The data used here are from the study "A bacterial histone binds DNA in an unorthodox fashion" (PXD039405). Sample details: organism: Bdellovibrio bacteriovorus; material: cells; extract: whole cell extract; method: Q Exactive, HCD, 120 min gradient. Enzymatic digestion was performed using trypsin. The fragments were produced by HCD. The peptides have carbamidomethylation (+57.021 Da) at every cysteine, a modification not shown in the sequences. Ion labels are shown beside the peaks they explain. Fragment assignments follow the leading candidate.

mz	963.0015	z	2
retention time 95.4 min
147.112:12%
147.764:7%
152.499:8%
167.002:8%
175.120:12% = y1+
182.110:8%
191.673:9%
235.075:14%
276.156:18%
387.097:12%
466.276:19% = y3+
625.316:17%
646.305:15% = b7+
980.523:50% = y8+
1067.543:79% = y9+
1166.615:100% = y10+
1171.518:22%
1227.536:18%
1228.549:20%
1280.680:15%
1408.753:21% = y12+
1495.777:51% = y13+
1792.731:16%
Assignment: ISASASEIVSGTLQDYKR, probable, 90%
Calculated mass: 1923.9902 Da; Precursor mass error: -0.9 ppm; Share of listed intensity explained: 63%; Backbone bonds with an ion: 8 of 17; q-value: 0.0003; Precursor neutral mass: 1923.988 Da